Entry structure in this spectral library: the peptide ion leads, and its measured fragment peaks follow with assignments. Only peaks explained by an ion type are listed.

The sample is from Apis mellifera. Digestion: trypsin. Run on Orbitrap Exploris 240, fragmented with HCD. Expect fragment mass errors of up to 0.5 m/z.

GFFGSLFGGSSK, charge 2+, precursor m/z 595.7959
120.21	999	immonium F
129.17	98	y1-H2O
147.21	110	y1
177.17	341	a2
187.18	94	b2-H2O
205.12	137	b2
321.19	57	y3
378.28	52	y4
381.23	37	a4
435.28	133	y5
582.36	92	y6
782.45	40	y8
822.50	37	y9-NH3
839.47	67	y9
How sure: confident

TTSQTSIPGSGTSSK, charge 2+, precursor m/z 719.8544
147.18	590	y1
175.16	900	a2
185.13	423	b2-H2O
203.13	734	b2
234.20	599	y2
262.18	263	a3
272.26	344	b3-H2O
312.20	182	y7++
321.33	280	y3
400.24	527	b4-H2O
418.16	433	b4
422.20	219	y4
479.30	405	y5
502.32	347	b5-NH3 or y11-H2O++
566.30	389	y6
588.22	232	b6-H2O
623.38	407	y7
701.41	202	b7-H2O
833.52	425	y9
920.52	737	y10
921.52	328	y10 iso1
1021.65	999	y11
1022.59	351	y11 iso1
How sure: confident

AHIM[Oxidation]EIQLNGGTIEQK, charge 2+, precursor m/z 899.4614
147.19	209	y1
181.16	211	a2
209.15	999	b2
257.24	212	y2-H2O
258.18	298	y2-NH3
275.20	160	y2
294.32	78	a3
322.25	382	b3
386.27	187	y3-H2O
404.27	79	y3
469.23	164	b4
598.32	137	b5
601.34	79	y5-NH3
711.38	105	b6
732.47	237	y7
733.42	130	y7 iso1
1070.59	128	y10-NH3
How sure: confident

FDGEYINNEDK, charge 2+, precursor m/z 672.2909
129.24	572	y1-H2O
136.20	999	immonium Y
147.17	367	y1
235.15	872	a2
244.21	480	y2-H2O
262.26	401	y2
263.19	913	b2
302.23	420	b3-H2O
310.26	166	y5++
320.23	453	b3
373.23	254	y3-H2O
391.21	214	y3
421.23	263	a4
431.16	171	b4-H2O
505.34	369	y4
506.28	156	y4 iso1
602.35	323	y5-NH3
619.33	758	y5
620.30	215	y5 iso1
732.47	509	y6
733.44	189	y6 iso1
895.51	559	y7
896.40	215	y7 iso1
1081.54	231	y9
1196.65	187	y10
How sure: confident

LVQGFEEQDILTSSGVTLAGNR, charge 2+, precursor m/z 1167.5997
175.23	222	y1
185.25	389	a2
213.21	190	b2
289.23	78	y2
313.19	135	a3
329.27	71	y3-NH3
341.30	185	b3
346.26	338	y3
398.27	164	b4
400.24	91	y4-NH3
417.24	475	y4
418.23	126	y4 iso1
517.36	124	a5
530.39	257	y5
531.31	82	y5 iso1
545.28	80	b5
631.40	468	y6
632.43	135	y6 iso1
674.36	74	b6
730.45	106	y7
787.54	280	y8
788.52	104	y8 iso1
803.47	85	b7
874.58	290	y9
875.58	149	y9 iso1
961.61	613	y10
962.55	293	y10 iso1
1046.62	94	b9
1062.69	855	y11
1063.68	555	y11 iso1
1175.77	999	y12
1176.74	549	y12 iso1
1288.84	507	y13
1289.86	345	y13 iso1
1403.88	474	y14
1404.89	333	y14 iso1
1514.85	123	y15-NH3
1515.87	83	y15-NH3 iso1
1531.94	294	y15
1532.95	298	y15 iso1
1643.90	70	y16-NH3
1660.99	314	y16
1661.98	197	y16 iso1
1773.02	72	y17-NH3
1790.09	212	y17
1791.09	216	y17 iso1
1994.13	135	y19
1995.13	159	y19 iso1
How sure: confident

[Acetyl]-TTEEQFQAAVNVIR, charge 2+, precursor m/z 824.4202
175.21	543	y1
217.18	127	a2
227.22	821	b2-H2O
245.18	145	b2
271.24	170	y2-NH3
288.30	403	y2
346.23	91	a3
356.22	674	b3-H2O
357.19	131	b3-H2O iso1
374.24	617	b3
387.31	359	y3
484.34	179	y4-NH3
485.27	204	b4-H2O
501.39	730	y4
502.34	177	y4 iso1
503.27	408	b4
504.27	93	b4 iso1
600.44	497	y5
601.42	110	y5 iso1
631.38	139	b5
671.50	744	y6
672.51	173	y6 iso1
742.49	899	y7
743.48	306	y7 iso1
778.44	162	b6
853.55	189	y8-NH3
870.61	999	y8
871.63	398	y8 iso1
977.49	125	b8
1017.69	978	y9
1018.68	380	y9 iso1
1128.72	190	y10-NH3
1129.67	98	y10-NH3 iso1
1145.72	455	y10
1146.76	214	y10 iso1
1274.79	281	y11
1275.78	149	y11 iso1
How sure: confident